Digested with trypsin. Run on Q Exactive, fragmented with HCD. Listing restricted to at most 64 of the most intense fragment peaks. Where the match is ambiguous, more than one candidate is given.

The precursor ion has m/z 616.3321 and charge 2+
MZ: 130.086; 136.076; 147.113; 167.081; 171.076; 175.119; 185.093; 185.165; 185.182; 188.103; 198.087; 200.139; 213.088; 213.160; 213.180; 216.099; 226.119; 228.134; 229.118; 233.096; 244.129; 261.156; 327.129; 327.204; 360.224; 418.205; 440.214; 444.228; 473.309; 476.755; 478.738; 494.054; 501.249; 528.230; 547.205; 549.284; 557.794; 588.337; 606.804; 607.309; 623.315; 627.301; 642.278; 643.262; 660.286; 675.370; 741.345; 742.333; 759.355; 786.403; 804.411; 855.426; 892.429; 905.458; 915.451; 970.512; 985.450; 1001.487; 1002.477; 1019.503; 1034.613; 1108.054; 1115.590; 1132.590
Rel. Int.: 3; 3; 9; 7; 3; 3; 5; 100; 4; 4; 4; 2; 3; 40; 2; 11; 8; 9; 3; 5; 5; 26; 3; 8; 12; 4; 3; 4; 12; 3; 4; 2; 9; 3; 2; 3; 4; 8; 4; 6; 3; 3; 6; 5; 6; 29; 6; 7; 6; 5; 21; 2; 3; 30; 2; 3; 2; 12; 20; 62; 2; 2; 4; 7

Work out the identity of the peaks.
y1 +K (147.113); y2 +N (261.156); y3 +V (360.224); y4 +L (473.309); y5 +D (588.337); y6 +S (675.370); y7 +E (804.411); y8 +T (905.458); y9 +N (1019.503); y10 +L (1132.590); b2 +VL (213.160); b3 +N (327.204); b7 (759.355); y1-NH3 (130.086); y2-NH3 (244.129); y7-H2O (786.403); y8-H2O^2 (444.228); y9-H2O (1001.487); y9-NH3 (1002.477); y9-H2O^2 (501.249); y10-H2O^2 (557.794); b6-NH3 (627.301); b7-H2O (741.345); b7-NH3 (742.333); a2 (185.165); internal NT-CO (188.103); internal NT-H2O (198.087); internal LN-CO (200.139); internal NT (216.099); internal LN (228.134); internal DL (229.118)

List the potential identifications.
VLNTESDLVNK
Certainty: 0.99